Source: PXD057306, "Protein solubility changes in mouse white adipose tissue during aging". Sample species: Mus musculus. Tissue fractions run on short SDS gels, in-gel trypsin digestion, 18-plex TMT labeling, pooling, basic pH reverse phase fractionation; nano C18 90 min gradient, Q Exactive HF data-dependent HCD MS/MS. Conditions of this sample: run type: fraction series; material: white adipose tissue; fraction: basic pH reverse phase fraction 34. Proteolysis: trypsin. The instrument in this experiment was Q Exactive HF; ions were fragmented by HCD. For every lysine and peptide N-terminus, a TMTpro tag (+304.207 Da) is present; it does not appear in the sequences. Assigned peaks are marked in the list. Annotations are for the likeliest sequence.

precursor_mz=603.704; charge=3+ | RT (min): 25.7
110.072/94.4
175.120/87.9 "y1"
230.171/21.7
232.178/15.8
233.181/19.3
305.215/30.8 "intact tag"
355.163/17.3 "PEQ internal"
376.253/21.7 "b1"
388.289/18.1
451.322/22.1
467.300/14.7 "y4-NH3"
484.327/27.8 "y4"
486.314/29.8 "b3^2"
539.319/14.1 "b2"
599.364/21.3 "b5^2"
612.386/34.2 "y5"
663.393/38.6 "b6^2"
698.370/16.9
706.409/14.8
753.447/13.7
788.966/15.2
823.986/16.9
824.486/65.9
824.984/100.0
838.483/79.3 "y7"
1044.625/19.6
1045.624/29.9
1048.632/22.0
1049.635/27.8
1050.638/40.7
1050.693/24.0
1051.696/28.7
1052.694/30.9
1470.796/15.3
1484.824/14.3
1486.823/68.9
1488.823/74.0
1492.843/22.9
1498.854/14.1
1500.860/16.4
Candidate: AYKPEQPLVR (confidence 99%)
Modified residues: only the fixed ones
Chemical formula: C71[13C]14H139N17[15N]4O21
Monoisotopic mass: 1808.0805 Da
Bond coverage: 6 of 9
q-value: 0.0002
Source protein: Lysyl oxidase homolog 2 (Loxl2, P58022)
Location: 321-330
Organism: Mus musculus
Observed mass: 1808.090 Da
Order not shown by the fragments: P4-E5, P7-V9